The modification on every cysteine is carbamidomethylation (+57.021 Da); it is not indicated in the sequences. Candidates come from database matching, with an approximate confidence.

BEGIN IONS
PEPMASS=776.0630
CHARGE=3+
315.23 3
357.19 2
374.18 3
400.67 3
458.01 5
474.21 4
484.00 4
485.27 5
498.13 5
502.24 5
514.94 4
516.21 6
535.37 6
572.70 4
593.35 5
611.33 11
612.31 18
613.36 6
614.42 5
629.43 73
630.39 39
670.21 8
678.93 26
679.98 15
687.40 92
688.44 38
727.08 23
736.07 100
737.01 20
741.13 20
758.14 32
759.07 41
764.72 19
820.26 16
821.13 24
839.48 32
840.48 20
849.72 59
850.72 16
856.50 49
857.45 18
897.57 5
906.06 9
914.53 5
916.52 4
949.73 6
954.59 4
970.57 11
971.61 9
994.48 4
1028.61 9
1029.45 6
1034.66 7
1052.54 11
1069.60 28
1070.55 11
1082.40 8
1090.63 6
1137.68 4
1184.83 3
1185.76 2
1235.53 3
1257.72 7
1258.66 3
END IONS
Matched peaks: y3+ 374.18; y4+ 502.24; y5+ 630.39; y6+ 687.40; y8+ 914.53; y9+ 1028.61; y9++ 514.94; y11+ 1257.72; y12++ 678.93; y13++ 736.07; y15++ 849.72; y16++ 906.06; b3+ 315.23; b5+ 516.21; b8+ 856.50; b9+ 970.57; b10+ 1069.60; b10++ 535.37; b15++ 820.26; b20++ 1090.63; y4-NH3+ 485.27; b6-H2O+ 611.33; b8-NH3+ 839.48; b10-NH3+ 1052.54; b6-NH3+ or y5-H2O+ 612.31; y11++ or b6+ 629.43; y6+ 13C 688.44; b8-NH3+ 13C 840.48; b8+ 13C 857.45; b9+ 13C 971.61; y9+ 13C 1029.45; b10+ 13C 1070.55; y11+ 13C 1258.66
Likeliest peptide: SLNSNININVN[Deamidated]NNNIGQQQVK
Confidence in the match: 35%
Other possibilities: SLNSNININVNNN[Deamidated]NIGQQQVK (confidence 30%); SLNSNININVNN[Deamidated]NNIGQQQVK (confidence 30%)
Protein's organism: Saccharomyces cerevisiae
Observed mass: 2325.167 Da

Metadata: The sample was obtained from Saccharomyces cerevisiae. The sample: material: Snf2-GFP affinity purification; extract: GFP nanobody pull-down, in-gel trypsin digest. For digestion, trypsin was used. The mass spectrometer used for acquisition was Orbitrap Fusion. Fragment tolerance: 0.5 m/z.